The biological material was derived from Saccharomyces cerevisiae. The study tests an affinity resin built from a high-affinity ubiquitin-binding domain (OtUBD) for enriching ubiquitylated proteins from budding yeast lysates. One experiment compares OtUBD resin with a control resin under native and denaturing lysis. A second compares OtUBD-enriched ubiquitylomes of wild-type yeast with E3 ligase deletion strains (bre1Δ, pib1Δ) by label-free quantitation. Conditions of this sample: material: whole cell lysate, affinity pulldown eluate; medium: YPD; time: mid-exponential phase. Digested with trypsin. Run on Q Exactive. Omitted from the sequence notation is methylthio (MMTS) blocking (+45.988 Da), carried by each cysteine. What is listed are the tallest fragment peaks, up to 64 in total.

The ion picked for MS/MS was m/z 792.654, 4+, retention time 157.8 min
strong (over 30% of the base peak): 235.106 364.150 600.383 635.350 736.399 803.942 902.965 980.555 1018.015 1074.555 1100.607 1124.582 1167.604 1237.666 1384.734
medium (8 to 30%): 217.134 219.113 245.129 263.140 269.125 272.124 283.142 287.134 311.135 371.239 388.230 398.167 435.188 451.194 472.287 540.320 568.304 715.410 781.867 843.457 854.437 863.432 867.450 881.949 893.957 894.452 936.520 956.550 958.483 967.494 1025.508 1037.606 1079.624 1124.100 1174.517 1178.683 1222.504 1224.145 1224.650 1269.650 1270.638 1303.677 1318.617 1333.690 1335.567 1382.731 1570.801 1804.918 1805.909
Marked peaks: 388.230 = y3; 600.383 = y5; 715.410 = y6; 956.550 = y8; 1100.607 = y10; 1237.666 = y11; 1384.734 = y12; 1570.801 = y13; 854.437 = y14^2; 1804.918 = y15; 902.965 = y15^2; 967.494 = y16^2; 1018.015 = y17^2; 1074.555 = y18^2; 1124.100 = y19^2; 1167.604 = y20^2; 1224.145 = y21^2; 235.106 = b2; 364.150 = b3; 435.188 = b4; 893.957 = y15-H2O^2; 958.483 = y16-H2O^2; 272.124 = internal AEA; 287.134 = internal AGAS; 894.452 = y15-H2O^2 13C; 1224.650 = y21^2 13C; 1805.909 = y15 13C
Top hit: YAEAGASAISVLTEPHWFHGSLQDLVNVR - 99%
Chemical formula: C143H215N39O43
Source protein: Multifunctional tryptophan biosynthesis protein (TRP3, P00937)
Order not fixed by the main ion series: Y1-A2, G5-A8, G20-S21, L22-Q23, L25-V26, N27-R29